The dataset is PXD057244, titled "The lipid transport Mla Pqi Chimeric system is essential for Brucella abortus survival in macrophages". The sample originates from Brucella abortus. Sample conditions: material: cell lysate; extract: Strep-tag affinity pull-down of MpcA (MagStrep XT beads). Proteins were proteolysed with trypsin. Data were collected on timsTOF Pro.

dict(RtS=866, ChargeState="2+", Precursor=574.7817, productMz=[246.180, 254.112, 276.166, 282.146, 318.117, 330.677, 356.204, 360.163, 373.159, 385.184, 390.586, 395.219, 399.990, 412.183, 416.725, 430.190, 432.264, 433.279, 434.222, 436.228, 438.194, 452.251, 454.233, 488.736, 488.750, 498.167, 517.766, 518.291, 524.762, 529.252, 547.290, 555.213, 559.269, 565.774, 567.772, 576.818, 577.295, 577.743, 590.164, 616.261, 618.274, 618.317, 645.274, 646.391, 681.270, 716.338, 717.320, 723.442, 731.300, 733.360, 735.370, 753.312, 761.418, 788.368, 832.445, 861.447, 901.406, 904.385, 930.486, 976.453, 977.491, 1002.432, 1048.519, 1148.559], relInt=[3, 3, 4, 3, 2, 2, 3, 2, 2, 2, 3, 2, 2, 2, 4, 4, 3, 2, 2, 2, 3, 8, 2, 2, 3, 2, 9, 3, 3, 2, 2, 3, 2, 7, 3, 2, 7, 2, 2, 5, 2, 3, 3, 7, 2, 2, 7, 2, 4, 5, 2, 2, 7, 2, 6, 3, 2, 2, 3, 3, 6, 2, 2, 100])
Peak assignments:
y2 +VK	246.180
y3 +W	432.264
y4 +D	547.290
y5 +A	618.317
y6 +D	733.360
y7 +K	861.447
y8++ +D	488.736
y6-NH3	716.338
p-H2O++	565.774
p	1148.559
Candidates, best first:
1. TADKDADWVK (0.90)
Modified residues: none; Chemical formula: C50H77N13O18; Calculated mass: 1147.5510 Da; Precursor error: -1.8 ppm; Share of listed intensity explained: 43%; Bond coverage: 7 of 9; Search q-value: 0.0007; Source protein: Lipoprotein, YaeC family (BruAb1_2148, Q57A91); Organism: Brucella abortus; Order taken from the database: T1-A2, V9-K10